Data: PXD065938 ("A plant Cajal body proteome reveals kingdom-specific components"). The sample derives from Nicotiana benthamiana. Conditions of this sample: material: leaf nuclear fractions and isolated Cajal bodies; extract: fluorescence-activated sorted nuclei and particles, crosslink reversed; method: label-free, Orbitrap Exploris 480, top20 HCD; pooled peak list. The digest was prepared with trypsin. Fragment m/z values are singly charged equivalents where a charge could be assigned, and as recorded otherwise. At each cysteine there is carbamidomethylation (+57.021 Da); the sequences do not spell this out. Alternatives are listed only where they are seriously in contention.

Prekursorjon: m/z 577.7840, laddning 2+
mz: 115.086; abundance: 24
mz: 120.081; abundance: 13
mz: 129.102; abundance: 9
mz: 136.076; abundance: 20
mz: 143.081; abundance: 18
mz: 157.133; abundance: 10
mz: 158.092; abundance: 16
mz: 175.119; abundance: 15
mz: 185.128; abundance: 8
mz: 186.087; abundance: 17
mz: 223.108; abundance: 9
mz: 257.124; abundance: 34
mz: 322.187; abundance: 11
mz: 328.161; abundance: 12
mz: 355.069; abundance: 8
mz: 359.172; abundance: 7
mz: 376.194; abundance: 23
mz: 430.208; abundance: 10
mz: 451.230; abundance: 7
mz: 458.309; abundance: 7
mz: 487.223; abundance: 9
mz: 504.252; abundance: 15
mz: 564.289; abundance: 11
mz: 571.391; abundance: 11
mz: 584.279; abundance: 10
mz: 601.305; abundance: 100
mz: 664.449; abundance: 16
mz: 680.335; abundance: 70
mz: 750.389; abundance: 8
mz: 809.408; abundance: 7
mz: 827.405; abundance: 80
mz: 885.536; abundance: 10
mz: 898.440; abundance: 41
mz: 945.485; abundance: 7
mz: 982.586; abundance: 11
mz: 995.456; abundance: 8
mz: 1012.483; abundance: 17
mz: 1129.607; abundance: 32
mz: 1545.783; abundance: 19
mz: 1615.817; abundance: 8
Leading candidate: AANAFTQEFR
Certainty: confident, 99%
Formula: C51H75N15O16
Share of listed intensity explained: 50%
Bond coverage: 7 of 9
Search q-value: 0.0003
Measured neutral mass: 1153.553 Da
Residues the ladder does not order: T6-Q7
Identified fragments:
m/z 175.119: y1
m/z 322.187: y2
m/z 451.230: y3
m/z 680.335: y5
m/z 827.405: y6
m/z 898.440: y7
m/z 1012.483: y8
m/z 143.081: b2
m/z 257.124: b3
m/z 328.161: b4
m/z 158.092: y1-NH3
m/z 995.456: y8-NH3
m/z 115.086: a2
m/z 186.087: internal AN
m/z 120.081: F immonium